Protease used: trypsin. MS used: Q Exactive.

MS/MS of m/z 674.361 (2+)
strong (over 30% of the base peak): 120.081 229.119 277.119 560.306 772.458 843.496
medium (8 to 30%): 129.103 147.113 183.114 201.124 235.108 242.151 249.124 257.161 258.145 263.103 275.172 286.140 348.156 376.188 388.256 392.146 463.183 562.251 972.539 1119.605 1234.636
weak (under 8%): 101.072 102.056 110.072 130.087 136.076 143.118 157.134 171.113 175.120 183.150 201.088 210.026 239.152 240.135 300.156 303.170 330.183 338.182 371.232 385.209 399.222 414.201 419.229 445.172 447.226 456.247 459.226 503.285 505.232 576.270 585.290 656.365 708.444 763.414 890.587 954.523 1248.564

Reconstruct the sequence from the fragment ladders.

The precursor at m/z 674.361, charge 2+, has a neutral mass of 1346.707 Da.

y series read C-terminus first; origin at water plus a proton (19.018):
y1 147.113: +128.095 = K
y2 275.172: +128.059 = Q
y3 388.256: +113.084 = L/I
y4 503.285: +115.029 = D
y5 560.306: +57.021 = G
y7 772.458: +212.152 = possibly L/I + V (order not shown)
y8 843.496: +71.038 = A
y9 972.539: +129.043 = E
y10 1119.605: +147.066 = F
y11 1234.636: +115.031 = D
MH+ exceeds the last y ion by 113.08, corresponding to L/I

b-ion series, N-terminus onward, starting at 1.007 (a proton):
b2 229.119: +228.112 = possibly D + L/I, or E + V, or M + P (order not shown)
b3 376.188: +147.069 = F
b4 505.232: +129.044 = E
b5 576.270: +71.038 = A

These steps get as far as LDFEA(212.152 Da)GDLQK, leaving the gaps open. Leu and Ile weigh the same, so both are written L.

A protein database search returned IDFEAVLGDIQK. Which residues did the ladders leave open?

212.152 = VL (calculated 212.152)
Its calculated mass is 1346.708 Da, and the precursor gives 1346.707.

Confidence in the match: very high
What each peak is: 147.113 = y1; 275.172 = y2; 388.256 = y3; 503.285 = y4; 560.306 = y5; 772.458 = y7; 843.496 = y8; 972.539 = y9; 1119.605 = y10; 1234.636 = y11; 229.119 = b2; 376.188 = b3; 505.232 = b4; 576.270 = b5; 129.103 = y1-H2O; 130.087 = y1-NH3; 257.161 = y2-H2O; 258.145 = y2-NH3; 371.232 = y3-NH3; 656.365 = y6-NH3; 954.523 = y9-H2O; 201.124 = a2; 143.118 = int(AV-CO); 171.113 = int(AV); 201.088 = int(EA); 235.108 = int(DF-CO); 242.151 = int(IQ); 249.124 = int(FE-CO); 263.103 = int(DF); 277.119 = int(FE); 286.140 = int(LGD); 300.156 = int(EAV); 348.156 = int(FEA); 385.209 = int(VLGD); 392.146 = int(DFE); 399.222 = int(LGDI); 414.201 = int(GDIQ); 447.226 = int(FEAV); 463.183 = int(DFEA); 101.072 = Imm-Q; 102.056 = Imm-E; 120.081 = Imm-F